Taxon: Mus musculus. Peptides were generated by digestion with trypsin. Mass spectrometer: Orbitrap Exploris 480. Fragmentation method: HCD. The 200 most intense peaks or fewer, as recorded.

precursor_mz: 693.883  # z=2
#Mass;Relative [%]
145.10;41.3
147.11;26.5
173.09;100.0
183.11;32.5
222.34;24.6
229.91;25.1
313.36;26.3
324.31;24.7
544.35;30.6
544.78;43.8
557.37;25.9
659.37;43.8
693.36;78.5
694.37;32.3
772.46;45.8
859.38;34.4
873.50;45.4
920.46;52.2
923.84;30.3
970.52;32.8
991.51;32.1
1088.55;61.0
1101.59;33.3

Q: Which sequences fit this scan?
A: TALNNTLDLANVK
Confidence: 0.99

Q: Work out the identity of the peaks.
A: {"145.10": "a2", "147.11": "y1", "173.09": "b2", "544.35": "y5", "659.37": "y6", "772.46": "y7", "873.50": "y8", "970.52": "y9-17", "1101.59": "y10"}

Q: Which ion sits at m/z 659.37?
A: Peak at m/z 659.37, assigned y6: the last 6 residues (DLANVK), charge 1+.

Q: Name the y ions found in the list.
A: y1, y5, y6, y7, y8 and y10.

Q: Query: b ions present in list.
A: b2.